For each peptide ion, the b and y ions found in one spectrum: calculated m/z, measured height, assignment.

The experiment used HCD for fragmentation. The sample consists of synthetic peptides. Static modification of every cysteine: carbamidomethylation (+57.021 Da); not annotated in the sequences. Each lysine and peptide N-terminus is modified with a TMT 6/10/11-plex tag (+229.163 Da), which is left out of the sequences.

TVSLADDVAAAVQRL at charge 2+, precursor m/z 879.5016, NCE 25
331.218 32 b1
416.262 7 y3
430.286 38 b2
515.330 7 y4
517.318 18 b3
586.367 9 y5
630.402 30 b4
657.404 12 y6
701.440 22 b5
728.441 17 y7
813.954 85 b14²⁺
816.466 73 b6
827.510 95 y8
931.493 100 b7
942.537 68 y9
1030.562 10 b8
1057.564 15 y10
1101.599 7 b9
1128.601 24 y11
1172.636 14 b10
1241.685 15 y12
1243.673 17 b11
1328.717 28 y13
1342.742 8 b12
1427.785 16 y14

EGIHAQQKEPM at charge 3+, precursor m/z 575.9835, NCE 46
150.058 4 y1
247.111 15 y2
333.692 37 b4²⁺
359.213 12 b1
369.211 7 b5²⁺
416.234 56 b2
433.240 7 b6²⁺
497.269 3 b7²⁺
529.318 100 b3
666.377 15 b4
733.412 4 y4
737.414 6 b5
861.470 2 y5
865.473 2 b6

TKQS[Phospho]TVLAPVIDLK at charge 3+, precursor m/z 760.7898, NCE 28
376.276 9 y1
408.771 4 b3²⁺
457.300 12 y6²⁺
489.360 15 y2
492.818 4 y7²⁺
592.328 20 b6²⁺
604.387 9 y3
648.870 38 b7²⁺
684.389 100 b8²⁺
717.471 8 y4
782.449 9 b10²⁺
838.991 6 b11²⁺
896.505 14 b12²⁺
913.592 47 y6
984.629 15 y7
1097.713 6 y8
1297.829 2 y10

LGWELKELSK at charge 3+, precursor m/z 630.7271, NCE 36
343.254 45 b1
376.276 21 y1
400.276 19 b2
463.308 37 y2
531.850 22 y5²⁺
576.392 33 y3
586.355 12 b3
588.392 53 y6²⁺
593.373 36 b6²⁺
652.913 19 y7²⁺
657.895 45 b7²⁺
705.434 34 y4
714.437 24 b8²⁺
715.398 35 b4
745.953 19 y8²⁺
757.953 12 b9²⁺
774.464 100 y9²⁺
828.482 10 b5
1062.692 4 y5
1304.819 3 y7

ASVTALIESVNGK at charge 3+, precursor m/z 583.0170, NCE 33
274.174 2 y3²⁺
301.207 2 b1
376.276 13 y1
388.239 2 b2
433.297 46 y2
487.308 5 b3
547.340 94 y3
588.355 10 b4
646.409 15 y4
659.393 69 b5
733.441 24 y5
772.477 100 b6
862.483 15 y6
885.561 16 b7
1014.603 6 b8
1101.635 3 b9

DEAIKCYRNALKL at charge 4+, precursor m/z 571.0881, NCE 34
132.102 7 y1
345.197 57 b1
474.240 28 b2
489.360 80 y2
498.943 50 b8³⁺
508.313 100 b5²⁺
536.957 23 b9³⁺
541.997 8 y9³⁺
545.277 48 b3
560.636 6 b10³⁺
579.692 16 y10³⁺
588.328 58 b6²⁺
598.331 10 b11³⁺
602.444 42 y3
603.371 40 y11³⁺
646.385 80 y12³⁺
658.361 12 b4
669.860 24 b7²⁺
673.481 23 y4
787.524 30 y5
896.993 4 b11²⁺

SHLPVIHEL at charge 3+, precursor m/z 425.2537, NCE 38
132.102 4 y1
227.634 13 b2²⁺
261.145 1 y2
284.176 4 b3²⁺
317.202 43 b1
332.703 6 b4²⁺
354.208 4 y6²⁺
382.237 7 b5²⁺
398.203 32 y3
454.261 100 b2
511.287 6 y4
567.345 17 b3
610.356 2 y5
707.409 3 y6
763.466 3 b5

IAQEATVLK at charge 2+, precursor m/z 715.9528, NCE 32
343.254 100 b1
376.276 84 y1
414.291 56 b2
489.360 66 y2
542.350 40 b3
588.428 29 y3
671.393 54 b4
689.476 39 y4
742.430 34 b5
760.513 52 y5
843.477 42 b6
889.556 33 y6
942.546 40 b7
1017.614 34 y7
1055.630 32 b8
1088.651 84 y8

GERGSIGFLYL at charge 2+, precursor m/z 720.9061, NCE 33
132.102 2 y1
295.165 32 y2
358.698 2 b5²⁺
408.249 2 y3
415.240 2 b6²⁺
416.234 3 b2
443.751 5 b7²⁺
517.285 40 b8²⁺
572.335 2 b3
573.827 100 b9²⁺
655.359 85 b10²⁺
716.389 1 b5
812.455 3 y7
829.473 2 b6
869.477 8 y8
886.494 4 b7
1025.578 2 y9
1033.563 14 b8
1146.647 23 b9
1309.710 2 b10